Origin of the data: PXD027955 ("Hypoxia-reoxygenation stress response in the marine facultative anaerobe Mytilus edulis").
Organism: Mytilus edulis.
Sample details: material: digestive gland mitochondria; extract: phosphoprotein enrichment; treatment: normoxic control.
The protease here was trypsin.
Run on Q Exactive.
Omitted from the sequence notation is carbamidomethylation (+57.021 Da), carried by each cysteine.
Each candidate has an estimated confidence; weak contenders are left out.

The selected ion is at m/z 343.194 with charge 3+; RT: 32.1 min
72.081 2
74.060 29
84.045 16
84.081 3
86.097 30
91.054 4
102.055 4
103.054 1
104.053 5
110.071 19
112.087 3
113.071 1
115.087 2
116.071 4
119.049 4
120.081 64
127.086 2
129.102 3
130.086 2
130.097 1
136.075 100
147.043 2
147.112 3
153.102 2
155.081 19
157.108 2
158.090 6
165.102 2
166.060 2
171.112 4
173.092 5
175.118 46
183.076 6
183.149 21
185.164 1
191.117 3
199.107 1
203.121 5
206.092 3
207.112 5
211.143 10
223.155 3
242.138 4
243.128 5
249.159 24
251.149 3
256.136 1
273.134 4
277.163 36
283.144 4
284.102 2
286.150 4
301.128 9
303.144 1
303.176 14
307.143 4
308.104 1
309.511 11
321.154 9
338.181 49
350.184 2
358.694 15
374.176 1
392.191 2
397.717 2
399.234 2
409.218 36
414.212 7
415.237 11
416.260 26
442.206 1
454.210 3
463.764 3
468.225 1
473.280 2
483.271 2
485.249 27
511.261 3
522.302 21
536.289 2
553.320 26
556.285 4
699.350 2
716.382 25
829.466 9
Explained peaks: y1 +R (175.118); y2 +Q (303.176); y3 +I (416.260); y4 +H (553.320); y4^2 (277.163); y5 +Y (716.382); y5^2 (358.694); y6 +L (829.466); y6^2 (415.237); y7^2 +P (463.764); y7^3 (309.511); b2 +TP (199.107); y1-H2O (157.108); y1-NH3 (158.090); y2-NH3 (286.150); y3-NH3 (399.234); y4-NH3 (536.289); y5-NH3 (699.350); y5-NH3^2 (350.184); a1 (74.060); a2 (171.112); int. PL-CO (183.149); int. PL (211.143); int. HI-CO (223.155); int. HI (251.149); int. YH-CO (273.134); int. YH (301.128); int. LYH (414.212); int. PLYH (511.261); immonium Q-NH3 (84.045); immonium L/I (86.097); immonium H (110.071); immonium R-NH3 (112.087); immonium Y (136.075)
What it could be:
1. TPLYHIQR (confidence 99%)
Mods: none; Chemical formula: C47H74N14O12; Theoretical neutral mass: 1026.5611 Da; Cleavages seen: 7 of 7; Stretches of unproven order: none